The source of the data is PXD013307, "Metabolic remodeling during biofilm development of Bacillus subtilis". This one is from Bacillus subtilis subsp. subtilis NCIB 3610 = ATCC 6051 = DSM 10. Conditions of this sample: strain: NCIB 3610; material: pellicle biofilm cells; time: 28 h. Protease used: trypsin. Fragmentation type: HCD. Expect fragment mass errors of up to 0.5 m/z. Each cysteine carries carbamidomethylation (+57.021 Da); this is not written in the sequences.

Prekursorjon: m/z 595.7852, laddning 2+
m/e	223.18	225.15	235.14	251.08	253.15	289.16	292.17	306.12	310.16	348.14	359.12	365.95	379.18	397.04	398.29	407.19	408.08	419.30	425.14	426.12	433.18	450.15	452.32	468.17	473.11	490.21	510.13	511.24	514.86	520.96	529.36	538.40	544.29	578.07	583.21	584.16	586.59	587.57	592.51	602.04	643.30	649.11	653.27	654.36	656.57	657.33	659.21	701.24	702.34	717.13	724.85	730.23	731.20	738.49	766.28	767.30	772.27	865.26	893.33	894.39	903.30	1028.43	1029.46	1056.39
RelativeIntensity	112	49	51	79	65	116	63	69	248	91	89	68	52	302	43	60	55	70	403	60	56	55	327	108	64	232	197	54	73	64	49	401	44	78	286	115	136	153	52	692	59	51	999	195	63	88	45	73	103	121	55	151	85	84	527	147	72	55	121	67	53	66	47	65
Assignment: DGDHIYAIMR [almost certain]
Mods: none; Elemental formula: C51H79N15O16S; Calculated monoisotopic mass: 1189.5550 Da; Precursor error: +0.7 ppm; Explained intensity: 53%; Cleavages seen: 6 of 9; Protein: Polyketide synthase PksN (pksN, O31782); Position in protein: 1342-1351; Organism: Bacillus subtilis; Precursor neutral mass: 1189.556 Da; Stretches of unproven order: D1-D3, M9-R10
Identified fragments: y2-NH3+ 289.16; y2+ 306.12; a4+ 397.04; b4-H2O+ 407.19; y3+ 419.30; b4+ 425.14; b4+ M+1 426.12; y7++ 452.32; y4-NH3+ 473.11; y4+ 490.21; a5+ or y8++ 510.13; y9++ or b5+ 538.40; prec-H2O++ 586.59; prec-NH3++ 587.57; y5+ 653.27; y5+ M+1 654.36; b6+ 701.24; y6+ 766.28; y6+ M+1 767.30; b7+ 772.27; y7+ 903.30